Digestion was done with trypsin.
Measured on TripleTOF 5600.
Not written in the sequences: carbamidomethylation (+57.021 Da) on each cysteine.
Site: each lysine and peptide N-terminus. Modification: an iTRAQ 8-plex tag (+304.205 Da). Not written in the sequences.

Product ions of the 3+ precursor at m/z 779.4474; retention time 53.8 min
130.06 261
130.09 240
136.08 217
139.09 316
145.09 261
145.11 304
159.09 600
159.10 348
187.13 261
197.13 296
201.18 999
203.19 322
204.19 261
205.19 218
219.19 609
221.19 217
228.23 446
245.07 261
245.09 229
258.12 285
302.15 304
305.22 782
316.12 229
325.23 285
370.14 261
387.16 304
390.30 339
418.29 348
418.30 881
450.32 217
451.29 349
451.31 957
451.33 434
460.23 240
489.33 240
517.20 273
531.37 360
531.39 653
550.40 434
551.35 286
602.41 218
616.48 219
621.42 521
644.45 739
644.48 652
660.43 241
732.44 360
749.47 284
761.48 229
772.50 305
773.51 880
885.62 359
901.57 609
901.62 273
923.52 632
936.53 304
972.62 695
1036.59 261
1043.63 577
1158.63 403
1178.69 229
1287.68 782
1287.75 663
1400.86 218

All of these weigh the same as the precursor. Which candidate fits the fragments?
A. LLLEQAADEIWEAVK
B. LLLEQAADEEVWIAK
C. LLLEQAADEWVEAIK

Final answer: A, LLLEQAADEIWEAVK.

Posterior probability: 0.98
Annotation:
ion	m/z
a(1)	390.30
b(1)	418.30
y(1)	451.31
a(3)	616.48
y(3)	621.42
b(4)	773.51
b(5)	901.57
y(5)	936.53
b(6)	972.62
b(7)	1043.63
y(7)	1178.69